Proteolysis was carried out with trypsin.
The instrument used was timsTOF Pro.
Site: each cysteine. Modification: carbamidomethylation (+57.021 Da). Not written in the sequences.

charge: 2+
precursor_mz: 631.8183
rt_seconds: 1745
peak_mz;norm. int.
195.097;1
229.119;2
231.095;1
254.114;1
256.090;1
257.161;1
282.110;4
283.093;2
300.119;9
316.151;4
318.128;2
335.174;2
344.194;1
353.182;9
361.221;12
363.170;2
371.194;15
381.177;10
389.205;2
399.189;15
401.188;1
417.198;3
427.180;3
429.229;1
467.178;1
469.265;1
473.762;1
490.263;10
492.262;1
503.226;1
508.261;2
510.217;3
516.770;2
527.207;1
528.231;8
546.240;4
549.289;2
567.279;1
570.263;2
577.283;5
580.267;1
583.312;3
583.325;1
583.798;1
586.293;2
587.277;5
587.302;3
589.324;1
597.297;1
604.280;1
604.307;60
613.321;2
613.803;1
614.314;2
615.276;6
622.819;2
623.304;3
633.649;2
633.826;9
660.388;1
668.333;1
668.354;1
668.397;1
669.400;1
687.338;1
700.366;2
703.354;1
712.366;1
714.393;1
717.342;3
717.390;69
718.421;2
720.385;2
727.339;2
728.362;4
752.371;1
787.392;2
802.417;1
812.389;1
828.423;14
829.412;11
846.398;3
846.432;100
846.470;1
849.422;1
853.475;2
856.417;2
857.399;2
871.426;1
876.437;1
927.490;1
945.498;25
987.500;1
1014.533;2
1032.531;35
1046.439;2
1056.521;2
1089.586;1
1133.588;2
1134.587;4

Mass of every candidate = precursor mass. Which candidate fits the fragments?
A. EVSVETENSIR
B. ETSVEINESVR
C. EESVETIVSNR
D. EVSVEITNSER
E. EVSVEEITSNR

Answer: B (ETSVEINESVR).

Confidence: 99%
Fragment matches: 229.119 [internal VE], 231.095 [b2+], 257.161 [y2-NH3+], 300.119 [b3-H2O+], 316.151 [internal SVE], 318.128 [b3+], 344.194 [y3-NH3+], 361.221 [y3+], 389.205 [a4+], 399.189 [b4-H2O+], 417.198 [b4+], 490.263 [y4+], 508.261 [y9-NH3++], 516.770 [y9++], 528.231 [b5-H2O+], 546.240 [b5+], 586.293 [y5-H2O+], 587.277 [y5-NH3+], 604.307 [y5+], 622.819 [prec-H2O++], 623.304 [prec-NH3++], 700.366 [y6-NH3+], 717.390 [y6+], 828.423 [y7-H2O+], 829.412 [y7-NH3+], 846.432 [y7+], 927.490 [y8-H2O+], 945.498 [y8+], 1014.533 [y9-H2O+], 1032.531 [y9+], 1133.588 [y10+]